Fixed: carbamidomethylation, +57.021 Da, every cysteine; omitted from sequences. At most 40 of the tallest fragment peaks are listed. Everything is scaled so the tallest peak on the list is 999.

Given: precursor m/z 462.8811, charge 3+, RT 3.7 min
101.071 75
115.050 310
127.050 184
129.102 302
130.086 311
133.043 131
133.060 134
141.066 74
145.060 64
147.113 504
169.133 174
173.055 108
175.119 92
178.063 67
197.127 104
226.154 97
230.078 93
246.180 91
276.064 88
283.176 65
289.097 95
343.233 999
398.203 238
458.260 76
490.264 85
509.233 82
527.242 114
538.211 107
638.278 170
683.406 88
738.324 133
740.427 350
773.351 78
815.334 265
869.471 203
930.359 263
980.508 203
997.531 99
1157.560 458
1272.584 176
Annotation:
y1+ +K	147.113
y2+ +V	246.180
y3+ +P	343.233
y4+ +D	458.260
y6+ +PK	683.406
y7+ +G	740.427
y8+ +E	869.471
y9+ +Q	997.531
y10+ +C	1157.560
y11+ +D	1272.584
b2+ +GG	115.050
b3+ +D	230.078
y1-H2O+	129.102
y1-NH3+	130.086
y9-NH3+	980.508
y9-H2O++	490.264
int(GD-CO)	145.060
int(PV-CO)	169.133
int(GD)	173.055
int(PV)	197.127
int(PK)	226.154
int(DC)	276.064
int(GPK)	283.176
int(CQ)	289.097
int(GPKD)	398.203
imm. Q	101.071
imm. C(cam)	133.043
Best match: GGDCQEGPKDPVK
Probability: 99%
Modified residues: only the fixed ones; Share of listed intensity explained: 76%; Backbone bonds with an ion: 10 of 12; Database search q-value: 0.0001; Precursor neutral mass: 1385.621 Da; Residues whose order the peaks leave open: P8-K9

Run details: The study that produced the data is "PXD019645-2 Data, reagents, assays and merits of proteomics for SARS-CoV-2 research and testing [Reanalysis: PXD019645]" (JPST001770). The proteins underwent trypsin digestion. Mass spectrometer: Orbitrap Fusion Lumos.